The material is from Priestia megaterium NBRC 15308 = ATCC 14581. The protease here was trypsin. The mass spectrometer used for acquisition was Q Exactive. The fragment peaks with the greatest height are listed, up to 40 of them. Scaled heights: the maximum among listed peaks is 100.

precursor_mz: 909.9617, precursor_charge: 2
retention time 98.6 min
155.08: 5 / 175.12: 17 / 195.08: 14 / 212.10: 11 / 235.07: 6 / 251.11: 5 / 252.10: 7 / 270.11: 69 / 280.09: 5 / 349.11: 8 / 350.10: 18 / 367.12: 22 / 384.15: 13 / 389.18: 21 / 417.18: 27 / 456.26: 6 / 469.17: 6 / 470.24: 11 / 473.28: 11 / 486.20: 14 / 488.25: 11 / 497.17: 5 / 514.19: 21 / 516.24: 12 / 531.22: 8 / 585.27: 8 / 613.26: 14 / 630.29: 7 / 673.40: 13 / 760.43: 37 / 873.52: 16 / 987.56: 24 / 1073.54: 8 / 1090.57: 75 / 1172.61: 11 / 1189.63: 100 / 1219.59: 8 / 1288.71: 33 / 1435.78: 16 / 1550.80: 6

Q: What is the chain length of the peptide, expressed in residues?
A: A total of 17 residues.

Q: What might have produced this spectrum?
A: NPGDFVVCNLSSINLAR (99%)

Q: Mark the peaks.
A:
- y1, 175.12
- y4, 473.28
- y6, 673.40
- y7, 760.43
- y8, 873.52
- y9, 987.56
- y10, 1090.57
- y11, 1189.63
- y12, 1288.71
- y13, 1435.78
- y14, 1550.80
- b2, 212.10
- b4, 384.15
- b5, 531.22
- b6, 630.29
- y4-NH3, 456.26
- y10-NH3, 1073.54
- y11-NH3, 1172.61
- b2-NH3, 195.08
- b3-H2O, 251.11
- b3-NH3, 252.10
- b4-NH3, 367.12
- b5-NH3, 514.19
- b6-NH3, 613.26
- internal-PG, 155.08
- internal-PGD, 270.11
- internal-PGDF, 417.18
- internal-PGDFV, 516.24

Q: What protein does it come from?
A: Ribonucleoside-diphosphate reductase (BG04_1875, A0A0B6AI11), residues 470 to 486.

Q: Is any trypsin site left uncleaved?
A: No missed sites.

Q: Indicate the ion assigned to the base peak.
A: The m/z 1189.63 peak is y11, meaning the last 11 residues (VCNLSSINLAR), charge 1+.